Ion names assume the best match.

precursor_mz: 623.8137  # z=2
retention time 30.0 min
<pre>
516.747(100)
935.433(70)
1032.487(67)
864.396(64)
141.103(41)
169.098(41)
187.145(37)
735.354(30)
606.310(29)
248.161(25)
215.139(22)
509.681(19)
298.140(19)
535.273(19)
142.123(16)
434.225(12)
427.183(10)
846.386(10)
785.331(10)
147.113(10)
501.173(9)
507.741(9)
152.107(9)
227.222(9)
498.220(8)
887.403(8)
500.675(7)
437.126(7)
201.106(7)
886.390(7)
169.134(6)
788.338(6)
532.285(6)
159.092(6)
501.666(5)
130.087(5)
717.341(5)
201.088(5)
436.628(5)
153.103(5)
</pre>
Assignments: {"130.087": "y1-NH3", "141.103": "internal PA-CO", "147.113": "y1", "169.098": "internal PA", "187.145": "a2", "201.088": "internal AE", "215.139": "b2", "248.161": "y2", "298.140": "internal PAE", "427.183": "internal PAEE", "434.225": "y4", "498.220": "internal PAEEA", "507.741": "y10-H2O++", "516.747": "y10++", "535.273": "y5", "606.310": "y6", "717.341": "y7-H2O", "735.354": "y7", "846.386": "y8-H2O", "864.396": "y8", "935.433": "y9", "1032.487": "y10"}
Putative peptide: LTPAEEATGETK [near certain]
PTMs: none | Formula: C52H87N13O22 | Monoisotopic mass: 1245.6089 Da | Mass error: +3.2 ppm | Bond coverage: 9 of 11 | Organism: Danio rerio | Measured neutral mass: 1245.613 Da | Order taken from the database: L1-T2, G9-E10

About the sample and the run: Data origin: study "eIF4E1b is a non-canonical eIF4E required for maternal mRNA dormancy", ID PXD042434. The sample was prepared from Danio rerio. Cleaved with trypsin. Acquired with HCD fragmentation.